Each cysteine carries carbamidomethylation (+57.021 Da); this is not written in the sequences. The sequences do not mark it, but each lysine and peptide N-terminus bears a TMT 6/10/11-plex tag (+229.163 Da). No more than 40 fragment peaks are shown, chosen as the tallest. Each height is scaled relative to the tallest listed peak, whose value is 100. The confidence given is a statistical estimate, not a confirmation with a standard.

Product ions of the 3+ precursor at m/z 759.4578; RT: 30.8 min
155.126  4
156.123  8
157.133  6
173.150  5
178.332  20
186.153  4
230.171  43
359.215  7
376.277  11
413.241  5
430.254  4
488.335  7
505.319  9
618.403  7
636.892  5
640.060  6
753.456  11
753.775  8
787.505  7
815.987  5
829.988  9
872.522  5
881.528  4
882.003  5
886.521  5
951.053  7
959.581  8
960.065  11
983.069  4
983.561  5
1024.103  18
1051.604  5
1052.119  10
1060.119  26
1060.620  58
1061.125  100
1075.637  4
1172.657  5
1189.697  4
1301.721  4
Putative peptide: EAKQQEEKIEK - 0.99
Formula: C89[13C]16H178N20[15N]4O30; Mass error: -1.9 ppm; Explained intensity: 33%; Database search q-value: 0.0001; Source protein: Tubulin-specific chaperone A (TBCA, O75347); Protein positions: 29-39; Residues the ladder does not order: Q4-E6
Ions assigned: cleaved tag at 230.17 | b1 at 359.22 | y1 at 376.28 | b2 at 430.25 | y4++ at 488.34 | y2 at 505.32 | y3 at 618.40 | y10+++ at 640.06 | precursor-H2O+++ at 753.46 | precursor-NH3+++ at 753.78 | b3 at 787.51 | b8++ at 829.99 | b9++ at 886.52 | b10++ at 951.05 | y10++ at 959.58 | b6 at 1172.66 | b7 at 1301.72

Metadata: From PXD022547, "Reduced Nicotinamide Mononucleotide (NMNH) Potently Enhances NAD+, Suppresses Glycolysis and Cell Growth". Derived from Homo sapiens. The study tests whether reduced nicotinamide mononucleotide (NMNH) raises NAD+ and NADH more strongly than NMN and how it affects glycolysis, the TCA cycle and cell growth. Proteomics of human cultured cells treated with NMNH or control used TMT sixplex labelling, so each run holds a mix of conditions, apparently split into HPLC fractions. Conditions of this sample: material: cultured cells. Protease used: trypsin. MS2 spectra: HCD, acquired on Orbitrap Fusion Lumos.